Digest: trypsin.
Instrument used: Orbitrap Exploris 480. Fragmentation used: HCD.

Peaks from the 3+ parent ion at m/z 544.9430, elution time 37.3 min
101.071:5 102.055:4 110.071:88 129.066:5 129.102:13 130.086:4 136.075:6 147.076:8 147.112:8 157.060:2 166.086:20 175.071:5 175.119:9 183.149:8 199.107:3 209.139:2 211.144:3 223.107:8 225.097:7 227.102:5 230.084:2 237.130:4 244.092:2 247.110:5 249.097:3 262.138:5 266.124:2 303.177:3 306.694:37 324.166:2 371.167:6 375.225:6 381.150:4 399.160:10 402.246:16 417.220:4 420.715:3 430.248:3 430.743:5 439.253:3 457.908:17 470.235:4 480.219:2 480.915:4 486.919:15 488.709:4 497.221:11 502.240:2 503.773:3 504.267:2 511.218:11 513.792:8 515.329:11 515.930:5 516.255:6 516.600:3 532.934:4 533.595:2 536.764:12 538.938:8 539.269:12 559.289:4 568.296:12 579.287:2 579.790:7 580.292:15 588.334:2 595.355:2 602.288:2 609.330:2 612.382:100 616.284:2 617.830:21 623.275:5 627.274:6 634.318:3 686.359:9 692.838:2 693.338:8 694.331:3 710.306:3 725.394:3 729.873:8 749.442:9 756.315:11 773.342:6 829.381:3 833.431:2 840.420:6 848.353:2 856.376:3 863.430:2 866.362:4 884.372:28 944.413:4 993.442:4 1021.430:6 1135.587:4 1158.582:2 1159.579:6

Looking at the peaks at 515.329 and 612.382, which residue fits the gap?
The separation is 97.053, consistent with proline (P) at residue mass 97.053.

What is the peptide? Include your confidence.
SSSHVEEQHPIVQR (0.99)

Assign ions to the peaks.
- imm Q, 101.071
- imm E, 102.055
- imm H, 110.071
- a2, 147.076
- b2-18, 157.060
- b2, 175.071
- y1, 175.119
- internal PI-28, 183.149
- internal PI, 211.144
- internal SH, 225.097
- b3-18, 244.092
- internal QH, 266.124
- y2, 303.177
- y5^2, 306.694
- internal SHV, 324.166
- a4, 371.167
- y6^2, 375.225
- b4-18, 381.150
- b4, 399.160
- y3, 402.246
- y7-17^2, 430.743
- y7^2, 439.253
- y11^3, 457.908
- b5-18, 480.219
- y12^3, 486.919
- y8^2, 503.773
- b9^2, 511.218
- y4, 515.329
- y13^3, 515.930
- precursor-18^3, 538.938
- precursor-17^3, 539.269
- y9-18^2, 559.289
- y9^2, 568.296
- y5-17, 595.355
- y5, 612.382
- b11^2, 616.284
- y10^2, 617.830
- b6, 627.274
- y11^2, 686.359
- y12^2, 729.873
- y6, 749.442
- b7, 756.315
- a8, 856.376
- b8-18, 866.362
- b8, 884.372
- a9, 993.442
- b9, 1021.430
- y9, 1135.587